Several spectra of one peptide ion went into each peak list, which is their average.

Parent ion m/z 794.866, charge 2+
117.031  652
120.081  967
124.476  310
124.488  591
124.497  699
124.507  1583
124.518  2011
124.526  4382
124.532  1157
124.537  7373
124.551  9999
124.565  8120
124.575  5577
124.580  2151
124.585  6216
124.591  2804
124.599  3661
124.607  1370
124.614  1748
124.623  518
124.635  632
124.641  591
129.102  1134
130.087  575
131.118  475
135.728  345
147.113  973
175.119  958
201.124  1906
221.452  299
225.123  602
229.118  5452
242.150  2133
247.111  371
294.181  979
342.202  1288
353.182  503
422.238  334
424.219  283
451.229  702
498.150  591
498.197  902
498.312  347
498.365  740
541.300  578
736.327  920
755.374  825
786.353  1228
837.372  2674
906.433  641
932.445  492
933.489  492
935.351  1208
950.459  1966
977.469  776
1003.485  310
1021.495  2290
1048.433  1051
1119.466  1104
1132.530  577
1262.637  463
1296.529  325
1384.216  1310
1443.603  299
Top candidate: VELQALTT[+79.9663]SDFER - weak or VELQALTTS[+79.9663]DFER - weak or VELQALT[+79.9663]TSDFER - very weak
Species: Escherichia coli
Peak assignments, assuming the first:
175.119  y1
451.229  y3
935.351  y7
1048.433  y8
1119.466  y9
229.118  b2
342.202  b3
541.300  b5
736.327  y6-H3PO4
837.372  y7-H3PO4
950.459  y8-H3PO4
1021.495  y9-H3PO4
1262.637  y11-H3PO4
201.124  a2
786.353  parent-NH3^2
120.081  imm(F)

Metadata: In terms of species, the sample is from Escherichia coli. Fragmentation type: HCD.